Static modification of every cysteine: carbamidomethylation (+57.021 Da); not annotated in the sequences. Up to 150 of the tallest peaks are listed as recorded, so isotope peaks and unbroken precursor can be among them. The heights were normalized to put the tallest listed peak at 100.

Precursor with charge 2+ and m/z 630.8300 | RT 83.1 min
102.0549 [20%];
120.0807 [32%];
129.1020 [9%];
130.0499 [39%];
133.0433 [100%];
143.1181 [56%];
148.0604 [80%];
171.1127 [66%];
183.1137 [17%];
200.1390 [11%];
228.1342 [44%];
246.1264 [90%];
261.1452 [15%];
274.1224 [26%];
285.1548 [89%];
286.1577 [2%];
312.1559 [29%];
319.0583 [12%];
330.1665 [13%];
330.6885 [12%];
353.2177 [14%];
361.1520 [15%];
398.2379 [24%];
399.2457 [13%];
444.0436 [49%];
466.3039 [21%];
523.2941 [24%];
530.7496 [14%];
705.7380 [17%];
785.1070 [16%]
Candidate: GLNLLESLCLE
Certainty: 99%
Formula: C54H93N13O19S | Error: +1.8 ppm | Explained intensity: 56% | Cleavages seen: 5 of 10 | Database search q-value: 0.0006 | Observed mass: 1259.645 Da
Fragment ions: [(133.0433, "C(cam) immonium"), (285.1548, "b(3)"), (148.0604, "y(1)"), (171.1127, "b(2)"), (143.1181, "a(2)"), (130.0499, "y(1)-H2O"), (312.1559, "LES-H2O internal"), (398.2379, "b(4)"), (102.0549, "E immonium"), (261.1452, "y(2)"), (361.1520, "SLC internal"), (330.1665, "LES internal"), (286.1577, "b(3) 13C")]

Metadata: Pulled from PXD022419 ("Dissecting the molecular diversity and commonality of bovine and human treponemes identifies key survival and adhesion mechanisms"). Sample details: material: cell pellet. The digesting enzyme was trypsin. Instrument used: Q Exactive.